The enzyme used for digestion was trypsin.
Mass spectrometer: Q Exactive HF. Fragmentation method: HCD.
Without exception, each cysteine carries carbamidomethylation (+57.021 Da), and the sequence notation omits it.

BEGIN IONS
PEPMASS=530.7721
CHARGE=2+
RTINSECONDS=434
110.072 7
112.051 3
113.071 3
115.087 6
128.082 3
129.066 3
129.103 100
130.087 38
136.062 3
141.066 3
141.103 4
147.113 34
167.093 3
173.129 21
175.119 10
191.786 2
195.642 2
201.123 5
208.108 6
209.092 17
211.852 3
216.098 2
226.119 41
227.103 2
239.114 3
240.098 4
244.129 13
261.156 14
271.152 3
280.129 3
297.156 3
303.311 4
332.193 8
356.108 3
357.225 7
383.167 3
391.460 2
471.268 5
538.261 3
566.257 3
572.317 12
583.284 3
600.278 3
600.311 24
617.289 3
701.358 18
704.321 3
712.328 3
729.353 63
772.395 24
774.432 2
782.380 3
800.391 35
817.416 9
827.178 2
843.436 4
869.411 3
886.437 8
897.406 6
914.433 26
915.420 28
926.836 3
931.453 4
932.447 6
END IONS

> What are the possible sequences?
{"SLRNEEANK": "almost certain"}

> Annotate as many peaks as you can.
m/z 129.103: y1-H2O
m/z 130.087: y1-NH3
m/z 147.113: y1
m/z 173.129: a2
m/z 201.123: b2
m/z 244.129: y2-NH3
m/z 261.156: y2
m/z 271.152: int RN
m/z 332.193: y3
m/z 357.225: b3
m/z 471.268: b4
m/z 572.317: a5
m/z 583.284: b5-NH3
m/z 600.311: b5
m/z 701.358: a6
m/z 704.321: y6
m/z 712.328: b6-NH3
m/z 729.353: b6
m/z 772.395: a7
m/z 782.380: b7-H2O
m/z 800.391: b7
m/z 886.437: a8
m/z 897.406: b8-NH3
m/z 914.433: b8

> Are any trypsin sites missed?
1, after R3.